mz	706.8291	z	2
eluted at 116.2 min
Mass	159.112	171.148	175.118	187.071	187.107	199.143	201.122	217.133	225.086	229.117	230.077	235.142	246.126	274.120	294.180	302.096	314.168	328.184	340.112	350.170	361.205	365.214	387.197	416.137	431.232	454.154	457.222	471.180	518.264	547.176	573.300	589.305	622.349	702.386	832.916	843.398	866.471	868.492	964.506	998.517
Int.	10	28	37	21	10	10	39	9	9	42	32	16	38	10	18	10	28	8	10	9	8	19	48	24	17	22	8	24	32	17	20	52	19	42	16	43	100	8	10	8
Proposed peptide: ADDNMPFSGLAFK, 99%
Mass error: -0.4 ppm
Bonds covered: 7 of 12
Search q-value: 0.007
Identified fragments:
- b(2), 187.071
- y(2), 294.180
- b(3), 302.096
- y(3), 365.214
- b(4), 416.137
- b(5), 547.176
- internal-PFSGLA, 573.300
- y(6), 622.349
- y(8), 866.471

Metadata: Proteins were subjected to digestion with trypsin. Instrument = Q Exactive.